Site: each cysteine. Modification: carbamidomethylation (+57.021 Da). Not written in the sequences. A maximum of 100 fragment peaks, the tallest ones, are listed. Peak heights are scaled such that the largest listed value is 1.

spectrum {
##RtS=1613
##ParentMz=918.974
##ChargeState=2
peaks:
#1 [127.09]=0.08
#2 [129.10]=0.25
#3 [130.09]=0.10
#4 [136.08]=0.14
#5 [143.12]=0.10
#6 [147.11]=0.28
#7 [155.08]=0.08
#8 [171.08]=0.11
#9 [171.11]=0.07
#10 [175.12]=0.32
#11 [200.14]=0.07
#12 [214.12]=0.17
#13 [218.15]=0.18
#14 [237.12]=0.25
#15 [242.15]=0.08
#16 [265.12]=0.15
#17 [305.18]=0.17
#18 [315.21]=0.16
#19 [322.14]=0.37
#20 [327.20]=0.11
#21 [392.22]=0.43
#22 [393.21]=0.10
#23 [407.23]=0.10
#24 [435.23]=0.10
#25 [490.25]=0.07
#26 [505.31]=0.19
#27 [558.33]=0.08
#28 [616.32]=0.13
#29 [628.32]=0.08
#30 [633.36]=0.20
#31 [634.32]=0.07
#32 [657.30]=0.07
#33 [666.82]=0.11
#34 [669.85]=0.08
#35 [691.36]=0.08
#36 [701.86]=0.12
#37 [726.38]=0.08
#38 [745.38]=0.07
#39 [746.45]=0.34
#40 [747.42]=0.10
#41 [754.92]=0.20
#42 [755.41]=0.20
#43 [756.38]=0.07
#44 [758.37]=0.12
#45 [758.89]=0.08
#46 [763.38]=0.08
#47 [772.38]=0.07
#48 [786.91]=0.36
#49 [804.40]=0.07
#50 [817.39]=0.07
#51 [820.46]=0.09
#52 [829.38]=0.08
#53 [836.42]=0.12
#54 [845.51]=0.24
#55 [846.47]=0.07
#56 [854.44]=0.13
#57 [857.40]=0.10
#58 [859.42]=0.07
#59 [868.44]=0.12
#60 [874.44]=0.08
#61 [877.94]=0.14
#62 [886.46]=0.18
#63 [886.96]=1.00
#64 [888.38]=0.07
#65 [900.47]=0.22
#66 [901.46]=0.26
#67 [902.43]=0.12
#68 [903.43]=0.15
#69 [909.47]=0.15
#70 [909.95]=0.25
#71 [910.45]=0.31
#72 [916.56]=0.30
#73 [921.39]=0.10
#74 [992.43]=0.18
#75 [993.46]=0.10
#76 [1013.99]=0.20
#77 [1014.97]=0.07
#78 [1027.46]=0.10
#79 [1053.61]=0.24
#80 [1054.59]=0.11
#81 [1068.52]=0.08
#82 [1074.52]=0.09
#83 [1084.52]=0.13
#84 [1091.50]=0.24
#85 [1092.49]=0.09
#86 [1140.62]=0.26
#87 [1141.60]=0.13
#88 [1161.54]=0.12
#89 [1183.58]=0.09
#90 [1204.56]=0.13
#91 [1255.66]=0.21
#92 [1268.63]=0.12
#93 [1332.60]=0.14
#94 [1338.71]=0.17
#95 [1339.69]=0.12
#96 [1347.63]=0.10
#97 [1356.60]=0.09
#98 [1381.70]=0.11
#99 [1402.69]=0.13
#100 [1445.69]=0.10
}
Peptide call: TYGLM[Oxidation]DSHAVLQISSAK (confident, 99%)
PTMs: oxidation on M5 | Elemental formula: C79H129N21O27S | Explained intensity: 58% | Bond coverage: 16 of 16 | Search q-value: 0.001 | From protein: Basement membrane-specific heparan sulfate proteoglycan core protein (HSPG2, P98160) | Observed mass: 1835.933 Da | Order taken from the database: none
Ions assigned:
m/z 147.11: y1
m/z 218.15: y2
m/z 305.18: y3
m/z 392.22: y4
m/z 505.31: y5
m/z 633.36: y6
m/z 746.45: y7
m/z 845.51: y8
m/z 916.56: y9
m/z 1053.61: y10
m/z 1140.62: y11
m/z 1255.66: y12
m/z 1402.69: y13
m/z 701.86: y13++
m/z 786.91: y15++
m/z 868.44: y16++
m/z 265.12: b2
m/z 322.14: b3
m/z 435.23: b4
m/z 921.39: b8
m/z 992.43: b9
m/z 1091.50: b10
m/z 1204.56: b11
m/z 1332.60: b12
m/z 666.82: b12++
m/z 1445.69: b13
m/z 129.10: y1-H2O
m/z 130.09: y1-NH3
m/z 200.14: y2-H2O
m/z 616.32: y6-NH3
m/z 1338.71: y13-CH4SO
m/z 859.42: y16-H2O++
m/z 1268.63: b12-CH4SO
m/z 758.37: b14-NH3++
m/z 237.12: a2
m/z 407.23: a4
m/z 886.96: p-CH4SO++
m/z 909.95: p-H2O++
m/z 910.45: p-NH3++
m/z 143.12: GL-CO internal
m/z 171.11: GL internal
m/z 242.15: LQ internal
m/z 136.08: imm. Y

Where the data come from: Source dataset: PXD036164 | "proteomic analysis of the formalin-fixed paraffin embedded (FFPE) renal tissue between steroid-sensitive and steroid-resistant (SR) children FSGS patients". The biological material was derived from Homo sapiens. Sample details: material: kidney biopsy, formalin-fixed paraffin-embedded; clinical group: focal segmental glomerulosclerosis (children). Proteins were proteolysed with trypsin. Instrument: Q Exactive HF; fragmentation: HCD.